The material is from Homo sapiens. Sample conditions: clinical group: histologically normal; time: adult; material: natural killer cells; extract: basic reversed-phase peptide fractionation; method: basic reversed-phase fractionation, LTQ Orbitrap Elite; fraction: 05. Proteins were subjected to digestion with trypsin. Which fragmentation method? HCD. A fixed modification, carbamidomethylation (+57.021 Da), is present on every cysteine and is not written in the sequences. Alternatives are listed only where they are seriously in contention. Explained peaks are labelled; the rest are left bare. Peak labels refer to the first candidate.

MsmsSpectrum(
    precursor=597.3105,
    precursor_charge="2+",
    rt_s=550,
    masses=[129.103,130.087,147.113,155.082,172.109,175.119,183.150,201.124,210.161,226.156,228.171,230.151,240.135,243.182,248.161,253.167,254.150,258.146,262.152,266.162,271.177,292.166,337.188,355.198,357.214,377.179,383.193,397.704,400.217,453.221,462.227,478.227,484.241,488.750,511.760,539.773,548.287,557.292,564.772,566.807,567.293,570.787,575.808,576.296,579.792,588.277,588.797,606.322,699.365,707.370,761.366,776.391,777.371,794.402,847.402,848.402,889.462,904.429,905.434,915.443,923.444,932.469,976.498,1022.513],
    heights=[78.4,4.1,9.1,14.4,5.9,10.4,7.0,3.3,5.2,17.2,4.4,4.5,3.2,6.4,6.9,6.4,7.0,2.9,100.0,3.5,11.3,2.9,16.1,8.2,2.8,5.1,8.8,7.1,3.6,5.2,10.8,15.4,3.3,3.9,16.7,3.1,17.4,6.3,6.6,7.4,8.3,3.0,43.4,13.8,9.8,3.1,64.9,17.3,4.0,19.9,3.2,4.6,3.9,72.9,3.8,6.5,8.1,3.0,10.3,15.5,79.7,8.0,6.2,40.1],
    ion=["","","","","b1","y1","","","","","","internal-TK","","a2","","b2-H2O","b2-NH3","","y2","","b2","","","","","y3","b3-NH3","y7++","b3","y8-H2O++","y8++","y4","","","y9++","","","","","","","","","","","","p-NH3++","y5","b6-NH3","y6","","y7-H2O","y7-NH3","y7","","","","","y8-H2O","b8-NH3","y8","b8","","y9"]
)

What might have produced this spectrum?
(+43.01)-KVESTKTDSR
P(correct): 0.99

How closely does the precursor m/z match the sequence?
The computed m/z is 597.3097; the error is therefore +1.4 ppm.

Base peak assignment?
m/z 262.152 is due to y2, that is, the last 2 residues (SR), charge 1+.